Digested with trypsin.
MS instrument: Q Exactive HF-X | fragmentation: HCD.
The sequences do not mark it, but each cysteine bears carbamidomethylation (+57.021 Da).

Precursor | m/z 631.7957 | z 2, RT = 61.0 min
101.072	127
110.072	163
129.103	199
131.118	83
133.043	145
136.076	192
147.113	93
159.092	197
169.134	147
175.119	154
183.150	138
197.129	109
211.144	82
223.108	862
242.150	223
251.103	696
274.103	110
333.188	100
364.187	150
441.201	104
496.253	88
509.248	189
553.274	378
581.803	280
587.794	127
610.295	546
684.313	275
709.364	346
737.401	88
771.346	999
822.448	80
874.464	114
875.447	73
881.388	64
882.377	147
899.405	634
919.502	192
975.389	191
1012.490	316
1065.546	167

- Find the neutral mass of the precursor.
  Multiplying (m/z − 1.00728) by 2 gives a neutral mass of 1261.577 Da.

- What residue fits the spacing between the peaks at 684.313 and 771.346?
  That is a gap of 87.033, so it matches serine (S) (residue mass 87.032).

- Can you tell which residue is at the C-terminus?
  Arginine, written R.

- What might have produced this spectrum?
  SYLQSMGYSAR
P(correct): 99%

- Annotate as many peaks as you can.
  - 101.072: imm(Q)
- 136.076: imm(Y)
- 175.119: y1
- 223.108: a2
- 242.150: LQ internal
- 251.103: b2
- 333.188: y3
- 364.187: b3
- 441.201: y8-H2O²⁺
- 496.253: y4
- 553.274: y5
- 684.313: y6
- 771.346: y7
- 881.388: y8-H2O
- 882.377: y8-NH3
- 899.405: y8
- 1012.490: y9
Likely interfering peptide: KYDGYTSCPLVTGYNR (3+, m/z 631.97): y4 509.248, y5 610.295, y6 709.364, y7 822.448, y8 919.502, b8 975.389